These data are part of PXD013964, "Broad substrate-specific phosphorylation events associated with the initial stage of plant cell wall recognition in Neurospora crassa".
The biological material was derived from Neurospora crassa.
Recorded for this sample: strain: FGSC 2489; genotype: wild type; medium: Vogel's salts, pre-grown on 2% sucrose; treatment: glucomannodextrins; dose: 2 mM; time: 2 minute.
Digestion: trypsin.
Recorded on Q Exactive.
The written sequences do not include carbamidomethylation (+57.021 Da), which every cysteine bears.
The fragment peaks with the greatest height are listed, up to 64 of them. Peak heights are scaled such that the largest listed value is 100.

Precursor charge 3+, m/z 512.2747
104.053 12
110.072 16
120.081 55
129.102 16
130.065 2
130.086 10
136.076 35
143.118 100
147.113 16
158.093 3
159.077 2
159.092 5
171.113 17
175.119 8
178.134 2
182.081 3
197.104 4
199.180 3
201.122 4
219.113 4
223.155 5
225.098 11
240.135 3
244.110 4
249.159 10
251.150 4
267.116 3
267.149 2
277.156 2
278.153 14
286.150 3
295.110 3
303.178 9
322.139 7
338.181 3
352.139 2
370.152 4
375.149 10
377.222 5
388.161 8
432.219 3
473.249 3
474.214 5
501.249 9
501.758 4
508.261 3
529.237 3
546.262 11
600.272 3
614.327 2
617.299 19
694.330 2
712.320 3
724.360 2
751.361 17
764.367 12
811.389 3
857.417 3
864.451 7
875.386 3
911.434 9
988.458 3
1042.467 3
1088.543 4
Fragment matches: 104.053 [M immonium] | 110.072 [H immonium] | 129.102 [y1-H2O] | 130.086 [y1-NH3] | 136.076 [Y immonium] | 143.118 [a2] | 147.113 [y1] | 159.092 [W immonium] | 171.113 [b2] | 197.104 [int(SH-CO)] | 223.155 [int(HI-CO)] | 225.098 [int(SH)] | 244.110 [int(GW)] | 249.159 [int(LY-CO)] | 251.150 [int(HI)] | 277.156 [int(LY)] | 278.153 [y2] | 338.181 [int(SHI)] | 370.152 [int(YSH-H2O)] | 375.149 [int(GWM)] | 377.222 [y3] | 388.161 [int(YSH)] | 474.214 [int(GWMV)] | 501.249 [y8++] | 508.261 [y4] | 617.299 [y10-H2O++] | 751.361 [y6] | 864.451 [y7] | 1088.543 [y9]
Plausible peptides:
1. GLLYSHIGWMVMK: 90%
Modifications: none; Elemental formula: C72H111N17O16S2; Precursor mass error: +12.1 ppm; Share of listed intensity explained: 66%; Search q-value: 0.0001; Protein match: Acyl-CoA desaturase (NCU05259, Q7S8C6); Taxon: Neurospora crassa; Residues whose order the peaks leave open: G1-L2, L3-Y4, G8-W9